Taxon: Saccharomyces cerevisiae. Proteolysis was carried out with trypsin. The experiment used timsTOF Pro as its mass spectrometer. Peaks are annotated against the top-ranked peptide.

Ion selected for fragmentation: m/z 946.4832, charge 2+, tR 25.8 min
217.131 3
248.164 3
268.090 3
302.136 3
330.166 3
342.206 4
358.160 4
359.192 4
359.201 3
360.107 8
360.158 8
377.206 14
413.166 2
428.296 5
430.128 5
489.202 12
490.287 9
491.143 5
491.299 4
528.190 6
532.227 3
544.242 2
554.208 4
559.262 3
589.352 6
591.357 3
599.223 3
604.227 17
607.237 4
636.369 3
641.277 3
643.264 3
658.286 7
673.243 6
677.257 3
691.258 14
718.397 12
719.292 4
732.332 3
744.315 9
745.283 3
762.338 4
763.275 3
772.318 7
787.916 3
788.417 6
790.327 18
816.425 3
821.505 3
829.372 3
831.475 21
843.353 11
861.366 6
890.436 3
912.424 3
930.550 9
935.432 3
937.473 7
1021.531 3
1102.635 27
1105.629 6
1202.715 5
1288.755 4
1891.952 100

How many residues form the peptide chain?
17 residues long.

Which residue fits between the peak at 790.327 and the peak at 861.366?
A residue mass of 71.037, that of alanine (A), matches the observed gap of 71.039.

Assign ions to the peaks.
302.136 internal-DSV | 359.192 y3-H2O | 360.158 b3 | 377.206 y3 | 489.202 b4 | 490.287 y4 | 491.143 internal-MDED | 589.352 y5 | 604.227 b5 | 673.243 b6-H2O | 691.258 b6 | 718.397 y6 | 762.338 a7 | 772.318 b7-H2O | 790.327 b7 | 831.475 y7 | 843.353 b8-H2O | 861.366 b8 | 930.550 y8 | 937.473 parent-H2O++ | 1102.635 y10 | 1891.952 parent

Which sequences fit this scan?
LMDEDSVATVIEVIETK (high, 99%)

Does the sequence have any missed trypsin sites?
Count: 0.

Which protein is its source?
Nucleoporin NUP85 (NUP85, P46673), residues 682 to 698.

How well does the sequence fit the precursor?
The calculated m/z equals 946.4821; accordingly, the error equals +1.2 ppm.